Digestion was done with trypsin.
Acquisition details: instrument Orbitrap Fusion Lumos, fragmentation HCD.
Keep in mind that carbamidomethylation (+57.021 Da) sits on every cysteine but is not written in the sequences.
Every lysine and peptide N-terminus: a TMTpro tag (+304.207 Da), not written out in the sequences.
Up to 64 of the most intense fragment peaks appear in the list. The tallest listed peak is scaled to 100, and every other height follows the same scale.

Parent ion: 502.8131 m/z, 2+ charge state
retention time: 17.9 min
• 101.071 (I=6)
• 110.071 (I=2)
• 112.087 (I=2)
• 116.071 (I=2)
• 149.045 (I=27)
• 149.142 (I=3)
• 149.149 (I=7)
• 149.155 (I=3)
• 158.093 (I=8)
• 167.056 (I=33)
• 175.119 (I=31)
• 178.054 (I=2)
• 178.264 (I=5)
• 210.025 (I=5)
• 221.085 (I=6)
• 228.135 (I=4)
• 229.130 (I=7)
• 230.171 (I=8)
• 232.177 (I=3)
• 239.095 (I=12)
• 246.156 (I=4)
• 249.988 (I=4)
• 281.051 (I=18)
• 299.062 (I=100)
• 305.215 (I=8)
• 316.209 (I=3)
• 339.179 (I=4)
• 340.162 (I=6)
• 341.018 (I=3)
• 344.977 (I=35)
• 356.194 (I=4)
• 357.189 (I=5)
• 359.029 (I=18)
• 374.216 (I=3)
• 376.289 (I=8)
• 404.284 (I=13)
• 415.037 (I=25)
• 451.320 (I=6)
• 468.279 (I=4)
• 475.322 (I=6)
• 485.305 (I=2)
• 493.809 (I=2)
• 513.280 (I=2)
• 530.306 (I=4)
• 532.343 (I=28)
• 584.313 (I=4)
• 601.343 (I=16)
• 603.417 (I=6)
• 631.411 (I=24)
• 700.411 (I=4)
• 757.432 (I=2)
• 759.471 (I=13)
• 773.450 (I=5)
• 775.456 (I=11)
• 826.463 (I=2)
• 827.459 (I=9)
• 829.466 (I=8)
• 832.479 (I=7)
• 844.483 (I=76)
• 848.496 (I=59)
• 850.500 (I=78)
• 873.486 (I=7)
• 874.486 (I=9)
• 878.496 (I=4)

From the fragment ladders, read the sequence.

Precursor record: m/z 502.8131 | charge 2+ | neutral mass 1003.612 Da.

Take water plus a proton (19.018) as the start and read the y series from the C-terminus:
y1 175.119: +156.101 = R
y2 246.156: +71.037 = A
y3 374.216: +128.060 = Q
y? 530.306: +156.090 = possibly R, or G + V (order not shown)
y? 601.343: +71.037 = A
What remains between the final y ion and the whole peptide (MH+)? 403.28 = V with the terminal +304.21

b ions read from the N-terminal end; the starting point is a proton (1.007):
b1 404.284: +403.277 = V with the terminal +304.21
b2 475.322: +71.038 = A
b3 532.343: +57.021 = G
b4 631.411: +99.068 = V
b5 759.471: +128.060 = Q
Subtract the last b ion from the whole peptide (MH+, less water): 227.14 = possibly A + R, or L/I + N, or Q + V (order not shown)

Peptide: VAGVQAR | calculated mass: 1003.610 Da.

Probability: 99%
Marked peaks: immonium Q at 101.07; immonium R-NH3 at 112.09; y1-NH3 at 158.09; y1 at 175.12; AGV internal at 228.14; y2-NH3 at 229.13; y2 at 246.16; cleaved tag at 305.22; AGVQ internal at 356.19; y3-NH3 at 357.19; y3 at 374.22; a1 at 376.29; b1 at 404.28; b2 at 475.32; p-H2O 2+ at 493.81; y5-NH3 at 513.28; y5 at 530.31; b3 at 532.34; y6-NH3 at 584.31; y6 at 601.34; a4 at 603.42; b4 at 631.41; b5 at 759.47